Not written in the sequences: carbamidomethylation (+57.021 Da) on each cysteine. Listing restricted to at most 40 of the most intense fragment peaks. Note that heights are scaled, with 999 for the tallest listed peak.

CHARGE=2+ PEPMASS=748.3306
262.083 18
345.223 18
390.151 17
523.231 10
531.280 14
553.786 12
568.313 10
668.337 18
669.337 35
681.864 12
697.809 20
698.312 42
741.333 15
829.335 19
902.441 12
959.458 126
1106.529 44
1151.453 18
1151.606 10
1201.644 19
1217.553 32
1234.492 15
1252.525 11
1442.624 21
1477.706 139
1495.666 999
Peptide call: TCQFGYAHADTPK - highly likely, 90%
PTMs: only the fixed ones | Chemical formula: C65H94N18O21S | Monoisotopic mass: 1494.6562 Da | Precursor neutral mass: 1494.647 Da | Residues whose order the peaks leave open: Y6-A7, A9-D10, P12-K13
Peaks accounted for: {"262.083": "b2+", "390.151": "b3+", "531.280": "y5+", "668.337": "y6+", "697.809": "y12++", "902.441": "y8+", "959.458": "y9+", "1106.529": "y10+", "1151.453": "b10+", "1217.553": "y11-NH3+", "1234.492": "b11-H2O+", "1252.525": "b11+", "1495.666": "precursor+"}

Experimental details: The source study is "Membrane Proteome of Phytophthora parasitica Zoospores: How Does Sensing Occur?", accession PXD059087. The sample material stems from Phytophthora nicotianae. The proteins underwent trypsin digestion. Acquisition was done on timsTOF Pro.